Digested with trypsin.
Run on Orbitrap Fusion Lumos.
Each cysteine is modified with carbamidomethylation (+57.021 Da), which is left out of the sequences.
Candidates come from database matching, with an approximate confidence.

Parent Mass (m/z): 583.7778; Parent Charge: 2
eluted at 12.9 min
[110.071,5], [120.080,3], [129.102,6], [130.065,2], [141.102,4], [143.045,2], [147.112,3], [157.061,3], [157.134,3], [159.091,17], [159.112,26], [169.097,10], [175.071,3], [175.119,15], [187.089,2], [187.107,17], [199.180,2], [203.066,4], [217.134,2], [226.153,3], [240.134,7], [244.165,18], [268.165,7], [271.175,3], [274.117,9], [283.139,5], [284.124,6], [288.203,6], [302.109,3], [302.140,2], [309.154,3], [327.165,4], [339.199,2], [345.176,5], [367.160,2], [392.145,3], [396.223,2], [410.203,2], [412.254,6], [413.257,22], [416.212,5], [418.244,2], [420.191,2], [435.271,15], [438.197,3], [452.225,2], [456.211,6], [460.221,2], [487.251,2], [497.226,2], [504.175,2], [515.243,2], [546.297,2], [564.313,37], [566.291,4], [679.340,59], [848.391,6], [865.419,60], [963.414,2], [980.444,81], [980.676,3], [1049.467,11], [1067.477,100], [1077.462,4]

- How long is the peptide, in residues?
  Length: 9 residues.

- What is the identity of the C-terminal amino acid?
  The residue is arginine (R).

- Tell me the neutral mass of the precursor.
  It is 1165.541 Da, since (m/z − 1.00728) × 2 gives that value.

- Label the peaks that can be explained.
  120.080 = Imm-F, 159.091 = Imm-W, 159.112 = a2, 169.097 = b2-H2O, 175.071 = SD-CO internal, 175.119 = y1, 187.107 = b2, 203.066 = SD internal, 271.175 = y2-NH3, 284.124 = b3-H2O, 288.203 = y2, 392.145 = DEF internal, 418.244 = y3-NH3, 435.271 = y3, 504.175 = SDWD internal, 546.297 = y4-H2O, 564.313 = y4, 679.340 = y5, 848.391 = y6-NH3, 865.419 = y6, 963.414 = y7-NH3, 980.444 = y7, 1049.467 = y8-H2O, 1067.477 = y8

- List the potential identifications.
  1. VSDWDEFLR (prob. 99%)

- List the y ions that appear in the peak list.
  y1, y2, y3, y4, y5, y6, y7 and y8.

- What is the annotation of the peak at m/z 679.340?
  The peak at m/z 679.340 is y5: the last 5 residues (DEFLR), charge 1+.

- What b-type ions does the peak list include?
  b2.